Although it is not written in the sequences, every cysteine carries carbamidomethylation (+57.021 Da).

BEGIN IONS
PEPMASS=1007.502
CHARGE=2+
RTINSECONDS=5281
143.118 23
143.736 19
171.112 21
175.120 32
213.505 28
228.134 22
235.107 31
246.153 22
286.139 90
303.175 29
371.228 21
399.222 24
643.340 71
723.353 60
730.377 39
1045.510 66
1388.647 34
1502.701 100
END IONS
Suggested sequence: AVDLLNDDLTDVSPEEIR
ID confidence: 0.99
Elemental formula: C85H140N22O34
Share of listed intensity explained: 82%
Cleavages seen: 9 of 17
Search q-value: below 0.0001
Protein: Protein GrpE (grpE_1, A0A4Y4B639)
Position in protein: 11-28
Precursor neutral mass: 2012.989 Da
Annotated peaks:
* 143.118 = a(2)
* 171.112 = b(2)
* 175.120 = y(1)
* 228.134 = internal-LN
* 286.139 = b(3)
* 371.228 = a(4)
* 399.222 = b(4)
* 643.340 = y(5)
* 723.353 = b(7)-H2O
* 730.377 = y(6)
* 1045.510 = y(9)
* 1388.647 = y(12)
* 1502.701 = y(13)

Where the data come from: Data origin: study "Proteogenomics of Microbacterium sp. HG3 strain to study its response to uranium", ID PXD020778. The sample was taken from Microbacterium sp. Experimental condition: strain: HG3. Protease: trypsin. MS instrument: Q Exactive HF.